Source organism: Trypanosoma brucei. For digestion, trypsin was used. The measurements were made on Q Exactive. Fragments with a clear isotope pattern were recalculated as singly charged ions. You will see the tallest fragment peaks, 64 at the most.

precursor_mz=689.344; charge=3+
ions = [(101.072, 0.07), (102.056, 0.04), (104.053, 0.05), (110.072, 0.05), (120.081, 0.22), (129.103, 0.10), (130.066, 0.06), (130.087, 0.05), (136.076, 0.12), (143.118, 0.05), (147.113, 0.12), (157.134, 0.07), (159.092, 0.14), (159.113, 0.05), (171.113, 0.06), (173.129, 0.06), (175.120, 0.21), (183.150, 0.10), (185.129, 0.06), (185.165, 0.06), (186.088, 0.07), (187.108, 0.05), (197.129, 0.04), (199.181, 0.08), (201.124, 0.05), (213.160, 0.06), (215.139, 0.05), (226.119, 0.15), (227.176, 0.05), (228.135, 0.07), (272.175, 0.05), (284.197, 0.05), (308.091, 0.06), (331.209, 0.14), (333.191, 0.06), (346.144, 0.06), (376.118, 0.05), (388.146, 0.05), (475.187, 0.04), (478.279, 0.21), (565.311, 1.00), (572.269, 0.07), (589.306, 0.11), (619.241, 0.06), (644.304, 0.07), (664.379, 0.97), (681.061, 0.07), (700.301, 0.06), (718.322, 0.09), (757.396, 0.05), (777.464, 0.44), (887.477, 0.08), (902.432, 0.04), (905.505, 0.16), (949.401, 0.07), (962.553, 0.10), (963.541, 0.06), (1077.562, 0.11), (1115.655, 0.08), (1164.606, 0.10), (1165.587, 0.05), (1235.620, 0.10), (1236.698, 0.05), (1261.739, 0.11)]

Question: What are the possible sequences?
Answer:
1) GSVEDMVLASDGQLVSFGVR | 0.99

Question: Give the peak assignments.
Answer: y1 175.120; y3 331.209; y4 478.279; y5 565.311; y6 664.379; y7 777.464; y9 962.553; y11 1164.606; b6 619.241; b9 902.432; b3-H2O 226.119; b7-H2O 700.301; LA-CO internal 157.134; SV-CO internal 159.113; LA internal 185.129; VL-CO internal 185.165; GQ internal 186.088; SV internal 187.108; VL internal 213.160; VLA internal 284.197; DMV internal 346.144; EDM internal 376.118; SDGQ internal 388.146; VEDM internal 475.187; imm. Q 101.072; imm. E 102.056; imm. M 104.053; imm. F 120.081

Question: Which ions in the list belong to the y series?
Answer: y1, y3, y4, y5, y6, y7, y9 and y11.